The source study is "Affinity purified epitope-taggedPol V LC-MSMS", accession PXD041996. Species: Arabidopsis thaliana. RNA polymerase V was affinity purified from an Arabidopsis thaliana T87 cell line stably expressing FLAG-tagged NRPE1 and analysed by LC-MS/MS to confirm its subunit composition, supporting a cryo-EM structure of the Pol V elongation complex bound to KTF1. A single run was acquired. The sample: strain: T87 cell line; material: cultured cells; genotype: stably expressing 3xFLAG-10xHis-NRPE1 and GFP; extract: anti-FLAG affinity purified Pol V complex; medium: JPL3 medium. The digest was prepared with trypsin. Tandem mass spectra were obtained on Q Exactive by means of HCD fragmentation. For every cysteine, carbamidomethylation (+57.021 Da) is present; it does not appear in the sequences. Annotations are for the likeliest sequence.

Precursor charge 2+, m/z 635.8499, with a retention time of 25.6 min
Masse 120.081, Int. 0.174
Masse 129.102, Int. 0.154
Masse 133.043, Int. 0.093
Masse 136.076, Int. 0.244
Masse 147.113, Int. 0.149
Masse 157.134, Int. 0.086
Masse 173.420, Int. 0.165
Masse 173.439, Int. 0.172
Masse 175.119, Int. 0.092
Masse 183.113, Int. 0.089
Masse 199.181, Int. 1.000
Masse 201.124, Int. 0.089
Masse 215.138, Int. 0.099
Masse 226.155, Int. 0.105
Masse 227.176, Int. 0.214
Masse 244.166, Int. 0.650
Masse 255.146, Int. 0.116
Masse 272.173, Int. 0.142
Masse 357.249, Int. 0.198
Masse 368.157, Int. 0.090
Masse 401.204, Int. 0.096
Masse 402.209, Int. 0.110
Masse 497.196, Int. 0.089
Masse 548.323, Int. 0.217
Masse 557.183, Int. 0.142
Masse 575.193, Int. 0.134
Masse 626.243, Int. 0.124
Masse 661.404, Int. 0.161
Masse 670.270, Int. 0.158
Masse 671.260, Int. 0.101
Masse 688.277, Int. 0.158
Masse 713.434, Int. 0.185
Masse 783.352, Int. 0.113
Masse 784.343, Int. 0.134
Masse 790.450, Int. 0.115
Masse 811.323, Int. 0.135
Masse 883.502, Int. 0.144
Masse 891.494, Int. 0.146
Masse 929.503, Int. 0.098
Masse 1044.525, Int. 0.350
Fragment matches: 147.113 -> y1 +K, 244.166 -> y2 +P, 357.249 -> y3 +L, 929.503 -> y8, 1044.525 -> y9 +D, 227.176 -> b2 +IL, 129.102 -> y1-H2O, 226.155 -> y2-H2O, 783.352 -> b7-H2O, 784.343 -> b7-NH3, 199.181 -> a2, 215.138 -> int(TL)
Candidates:
1. ILDEDNTLLPK | 0.99
PTMs: none | Calculated mass: 1269.6816 Da | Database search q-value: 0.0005 | Residues the ladder does not order: E4-L8